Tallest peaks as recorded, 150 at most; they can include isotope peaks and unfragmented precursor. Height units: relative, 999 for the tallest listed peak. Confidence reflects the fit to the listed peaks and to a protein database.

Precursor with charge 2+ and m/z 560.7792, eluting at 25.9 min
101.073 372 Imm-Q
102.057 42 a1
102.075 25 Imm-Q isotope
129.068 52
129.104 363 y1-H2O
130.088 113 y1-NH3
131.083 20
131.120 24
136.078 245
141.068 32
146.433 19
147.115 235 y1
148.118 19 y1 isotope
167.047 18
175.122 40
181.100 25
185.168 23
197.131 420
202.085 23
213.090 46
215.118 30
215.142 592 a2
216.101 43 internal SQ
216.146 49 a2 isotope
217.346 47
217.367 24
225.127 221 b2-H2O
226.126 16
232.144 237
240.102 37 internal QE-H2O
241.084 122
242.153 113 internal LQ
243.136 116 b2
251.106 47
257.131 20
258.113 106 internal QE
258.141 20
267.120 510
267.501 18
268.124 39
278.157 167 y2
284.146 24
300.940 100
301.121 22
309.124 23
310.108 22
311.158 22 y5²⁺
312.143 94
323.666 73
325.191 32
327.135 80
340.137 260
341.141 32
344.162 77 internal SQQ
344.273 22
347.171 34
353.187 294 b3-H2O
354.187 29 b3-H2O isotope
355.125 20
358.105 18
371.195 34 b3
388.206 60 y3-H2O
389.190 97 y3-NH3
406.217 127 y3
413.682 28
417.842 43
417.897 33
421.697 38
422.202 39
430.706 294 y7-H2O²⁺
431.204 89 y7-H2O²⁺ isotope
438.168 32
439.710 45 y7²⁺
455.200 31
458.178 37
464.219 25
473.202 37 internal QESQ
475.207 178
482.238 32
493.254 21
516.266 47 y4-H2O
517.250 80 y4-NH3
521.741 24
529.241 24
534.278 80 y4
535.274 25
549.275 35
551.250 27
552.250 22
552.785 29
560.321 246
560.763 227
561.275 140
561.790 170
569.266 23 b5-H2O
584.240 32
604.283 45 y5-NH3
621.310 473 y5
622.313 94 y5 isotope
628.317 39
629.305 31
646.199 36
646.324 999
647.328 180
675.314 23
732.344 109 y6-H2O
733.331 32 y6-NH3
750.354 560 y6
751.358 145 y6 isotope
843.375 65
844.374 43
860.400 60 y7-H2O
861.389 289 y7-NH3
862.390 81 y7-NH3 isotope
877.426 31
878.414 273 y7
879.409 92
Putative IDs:
1. ELQESQQMK, 99%
Modifications: none; Formula: C45H77N13O18S; Error: +18.6 ppm; Matched intensity: 51%; Bonds covered: 7 of 8; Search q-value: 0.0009; Source protein: Trehalose operon repressor (treR, A0AAW9JT22); Protein's organism: Carnobacterium maltaromaticum; Observed mass: 1119.544 Da

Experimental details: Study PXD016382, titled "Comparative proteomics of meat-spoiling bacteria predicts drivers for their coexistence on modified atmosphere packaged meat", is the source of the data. Conditions of this sample: material: bacterial cells; medium: meat simulation medium; time: exponential growth phase. Protease for the digest: trypsin. The mass spectrometer used was Q Exactive HF-X, with HCD as the fragmentation method.